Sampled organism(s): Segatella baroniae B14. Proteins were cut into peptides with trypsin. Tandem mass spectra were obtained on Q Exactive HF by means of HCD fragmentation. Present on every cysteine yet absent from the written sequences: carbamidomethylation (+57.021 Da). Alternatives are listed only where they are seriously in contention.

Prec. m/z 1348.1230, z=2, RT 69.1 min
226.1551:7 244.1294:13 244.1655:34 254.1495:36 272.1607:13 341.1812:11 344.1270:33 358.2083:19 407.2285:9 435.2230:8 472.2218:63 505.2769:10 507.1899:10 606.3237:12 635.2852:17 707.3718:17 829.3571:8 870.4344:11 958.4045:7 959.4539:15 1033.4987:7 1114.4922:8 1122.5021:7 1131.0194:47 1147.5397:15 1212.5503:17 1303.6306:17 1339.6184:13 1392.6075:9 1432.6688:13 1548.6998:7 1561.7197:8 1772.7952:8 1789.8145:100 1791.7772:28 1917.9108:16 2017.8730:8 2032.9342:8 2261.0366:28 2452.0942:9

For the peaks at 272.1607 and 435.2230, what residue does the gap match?
The residue mass of tyrosine (Y) is 163.0633, which matches the gap of 163.0623.

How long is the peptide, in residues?
It contains 23 residues.

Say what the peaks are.
244.1655 y2 +PK, 358.2083 y3 +N, 505.2769 y4 +F, 606.3237 y5 +T, 707.3718 y6 +T, 870.4344 y7 +Y, 1033.4987 y8 +Y, 1147.5397 y9 +N, 1303.6306 y11 +GV, 1432.6688 y12 +E, 1561.7197 y13 +E, 1789.8145 y15 +PM, 1917.9108 y16 +K, 959.4539 y16^2, 2032.9342 y17 +D, 2261.0366 y19 +PM, 1131.0194 y19^2, 1212.5503 y20^2 +Y, 272.1607 b3 +ASI, 435.2230 b4 +Y, 1392.6075 b12, 1548.6998 b14 +GV, 2452.0942 b21, 226.1551 y2-H2O, 341.1812 y3-NH3, 1772.7952 y15-NH3, 1122.5021 y19-NH3^2, 254.1495 b3-H2O, 407.2285 a4, 1339.6184 precursor-NH3^2, 244.1294 internal DK, 344.1270 internal PMD, 472.2218 internal PMDK, 507.1899 internal YPMD

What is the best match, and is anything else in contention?
- ASIYPMDKPMEEGVNYYTTFNPK (0.99)

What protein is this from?
Putative lipoprotein (PBR_1938, D8DWB0), residues 143 to 165.